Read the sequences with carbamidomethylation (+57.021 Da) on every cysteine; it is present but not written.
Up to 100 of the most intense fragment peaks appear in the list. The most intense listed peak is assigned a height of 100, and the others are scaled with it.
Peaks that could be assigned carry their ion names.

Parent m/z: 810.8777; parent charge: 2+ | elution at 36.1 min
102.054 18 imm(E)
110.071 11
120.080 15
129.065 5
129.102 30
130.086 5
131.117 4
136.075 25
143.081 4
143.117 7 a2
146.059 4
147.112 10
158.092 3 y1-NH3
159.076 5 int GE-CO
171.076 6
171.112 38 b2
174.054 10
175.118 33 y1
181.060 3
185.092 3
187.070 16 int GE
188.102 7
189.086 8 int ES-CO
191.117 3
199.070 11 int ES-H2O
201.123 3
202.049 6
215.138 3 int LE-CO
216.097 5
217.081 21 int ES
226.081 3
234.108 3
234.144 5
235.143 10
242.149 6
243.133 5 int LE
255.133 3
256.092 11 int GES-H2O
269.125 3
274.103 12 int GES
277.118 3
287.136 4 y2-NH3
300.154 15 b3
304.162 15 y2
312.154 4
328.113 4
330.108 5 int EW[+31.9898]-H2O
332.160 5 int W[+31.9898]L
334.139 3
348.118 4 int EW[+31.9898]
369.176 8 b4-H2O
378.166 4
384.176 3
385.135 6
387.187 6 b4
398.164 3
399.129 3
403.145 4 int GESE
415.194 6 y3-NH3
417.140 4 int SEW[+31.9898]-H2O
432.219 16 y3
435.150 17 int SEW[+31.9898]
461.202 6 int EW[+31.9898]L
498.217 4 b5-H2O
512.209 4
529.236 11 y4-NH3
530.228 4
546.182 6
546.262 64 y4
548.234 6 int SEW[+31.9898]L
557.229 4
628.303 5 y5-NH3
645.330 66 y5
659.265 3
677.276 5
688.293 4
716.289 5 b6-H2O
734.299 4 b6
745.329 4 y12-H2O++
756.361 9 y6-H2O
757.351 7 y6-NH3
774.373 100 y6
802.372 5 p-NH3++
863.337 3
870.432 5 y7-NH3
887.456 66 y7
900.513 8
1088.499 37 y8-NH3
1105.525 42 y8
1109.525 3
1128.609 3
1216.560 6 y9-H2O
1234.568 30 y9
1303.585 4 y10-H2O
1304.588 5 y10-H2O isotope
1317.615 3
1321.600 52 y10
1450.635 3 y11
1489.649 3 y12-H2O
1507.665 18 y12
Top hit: LGESEW[+31.9898]LEVNQER (0.90)
Elemental formula: C68H105N19O27
Precursor error: -1.2 ppm
Explained intensity: 76%
Bonds covered: 12 of 12
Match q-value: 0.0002

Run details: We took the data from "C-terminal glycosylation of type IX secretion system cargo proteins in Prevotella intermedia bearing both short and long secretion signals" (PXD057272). Organism of origin: Prevotella intermedia ATCC 25611 = DSM 20706. Sample details: strain: ATCC 25611; medium: brain-heart infusion and tryptic soy broth with hemin, vitamin K and cysteine; time: 24 h growth. Peptides were generated by digestion with trypsin. The experiment used Orbitrap Fusion Lumos as its mass spectrometer.